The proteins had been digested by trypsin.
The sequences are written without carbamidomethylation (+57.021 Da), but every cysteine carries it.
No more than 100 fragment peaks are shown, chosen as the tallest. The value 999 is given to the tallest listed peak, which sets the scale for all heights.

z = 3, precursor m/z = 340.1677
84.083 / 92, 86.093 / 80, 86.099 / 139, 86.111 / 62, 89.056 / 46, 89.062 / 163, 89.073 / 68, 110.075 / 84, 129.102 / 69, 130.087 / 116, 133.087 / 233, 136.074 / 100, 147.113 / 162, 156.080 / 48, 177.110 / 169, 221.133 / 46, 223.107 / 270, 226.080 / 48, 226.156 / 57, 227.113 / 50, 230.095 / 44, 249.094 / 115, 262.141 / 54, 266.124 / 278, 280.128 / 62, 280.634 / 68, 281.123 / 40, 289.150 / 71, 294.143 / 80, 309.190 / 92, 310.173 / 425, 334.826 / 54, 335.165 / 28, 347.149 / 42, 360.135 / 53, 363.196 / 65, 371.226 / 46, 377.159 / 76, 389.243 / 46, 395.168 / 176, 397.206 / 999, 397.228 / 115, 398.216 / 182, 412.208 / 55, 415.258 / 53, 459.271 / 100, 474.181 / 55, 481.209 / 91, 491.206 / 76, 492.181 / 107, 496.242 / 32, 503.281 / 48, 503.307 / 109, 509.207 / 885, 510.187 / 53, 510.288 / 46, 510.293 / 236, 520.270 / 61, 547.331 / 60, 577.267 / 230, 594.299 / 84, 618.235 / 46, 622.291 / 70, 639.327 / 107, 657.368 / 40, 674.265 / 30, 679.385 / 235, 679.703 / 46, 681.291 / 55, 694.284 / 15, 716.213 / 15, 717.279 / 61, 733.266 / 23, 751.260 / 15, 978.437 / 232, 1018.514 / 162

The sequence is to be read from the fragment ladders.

From precursor m/z 340.1677 and charge 3+, the neutral mass comes to 1017.481 Da.

y ladder from the C-terminus, baseline water + proton = 19.018:
y1 147.113: +128.095 = K
y2 310.173: +163.060 = Y
y3 397.206: +87.033 = S
y4 510.293: +113.087 = L/I
The last y ion falls 508.20 short of MH+, which corresponds to residues not identified by this step

Take a proton (1.007) as the start and read the b series from the N-terminus:
b2 266.124: +265.117 = a gap consistent with H + Q
b3 395.168: +129.044 = E
b4 509.207: +114.039 = N
b5 622.291: +113.084 = L/I
From the last b ion to the whole peptide (MH+ - H2O): 378.19 = residues not identified by this step

Partial sequence: [265.117]ENLSYK. Leu and Ile weigh the same, so both are written L.

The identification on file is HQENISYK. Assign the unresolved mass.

HQ weighs 265.117, for the gap of 265.117.
Its calculated mass is 1017.488 Da, and the precursor gives 1017.481.

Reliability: 99%
Assigned peaks: y3 (397.206), b4 (509.207), y2 (310.173), b2 (266.124), y4 (510.293), b3 (395.168), y1 (147.113), y1-NH3 (130.087), b2-NH3 (249.094), b4-NH3 (492.181), immonium Y (136.074), a5 (594.299), b3-H2O (377.159), b4-H2O (491.206), b5 (622.291), y1-H2O (129.102)